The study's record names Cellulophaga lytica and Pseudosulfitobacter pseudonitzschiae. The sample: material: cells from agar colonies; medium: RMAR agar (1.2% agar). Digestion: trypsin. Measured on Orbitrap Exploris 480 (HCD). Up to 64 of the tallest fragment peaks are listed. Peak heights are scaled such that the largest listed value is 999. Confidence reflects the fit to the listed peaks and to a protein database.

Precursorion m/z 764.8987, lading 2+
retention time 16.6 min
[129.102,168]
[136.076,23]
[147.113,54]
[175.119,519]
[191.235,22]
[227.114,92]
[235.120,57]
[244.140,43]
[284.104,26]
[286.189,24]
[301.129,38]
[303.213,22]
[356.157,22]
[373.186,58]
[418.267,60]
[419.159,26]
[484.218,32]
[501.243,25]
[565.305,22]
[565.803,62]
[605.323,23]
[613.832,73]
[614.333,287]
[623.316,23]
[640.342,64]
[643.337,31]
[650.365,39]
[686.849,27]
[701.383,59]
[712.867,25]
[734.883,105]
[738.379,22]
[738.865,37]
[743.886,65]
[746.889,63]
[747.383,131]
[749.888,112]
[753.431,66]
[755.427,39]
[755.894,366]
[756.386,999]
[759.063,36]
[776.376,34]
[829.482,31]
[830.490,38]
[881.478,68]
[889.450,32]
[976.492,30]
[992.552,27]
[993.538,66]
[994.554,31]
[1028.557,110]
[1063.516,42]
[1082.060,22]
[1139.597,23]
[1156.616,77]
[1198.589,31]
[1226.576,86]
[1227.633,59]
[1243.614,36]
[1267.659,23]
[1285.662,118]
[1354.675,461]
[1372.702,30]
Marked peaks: [(175.119, "y1+ +R"), (303.213, "y2+ +K"), (640.342, "y5+ +SSY"), (753.431, "y6+ +L"), (881.478, "y7+ +Q"), (1028.557, "y8+ +F"), (1156.616, "y9+ +Q"), (1285.662, "y10+ +E"), (643.337, "y10++"), (244.140, "b2+ +SR"), (373.186, "b3+ +E"), (501.243, "b4+ +Q"), (776.376, "b6+ +FQ"), (889.450, "b7+ +L"), (976.492, "b8+ +S"), (1063.516, "b9+ +S"), (1226.576, "b10+ +Y"), (1354.675, "b11+ +K"), (286.189, "y2-NH3+"), (623.316, "y5-NH3+"), (1139.597, "y9-NH3+"), (1267.659, "y10-H2O+"), (712.867, "y11-NH3++"), (227.114, "b2-NH3+"), (356.157, "b3-NH3+"), (484.218, "b4-NH3+"), (1198.589, "a10+"), (755.894, "precursor-H2O++"), (756.386, "precursor-NH3++"), (136.076, "imm. Y")]
Interpretation: SREQFQLSSYKR (confidence 99%)
Chemical formula: C66H105N21O21; Precursor mass error: +2.3 ppm; Source protein: Small ribosomal subunit protein uS10 (rpsJ, F0REZ1); Location: 60-71; Measured neutral mass: 1527.783 Da; Order not shown by the fragments: S1-R2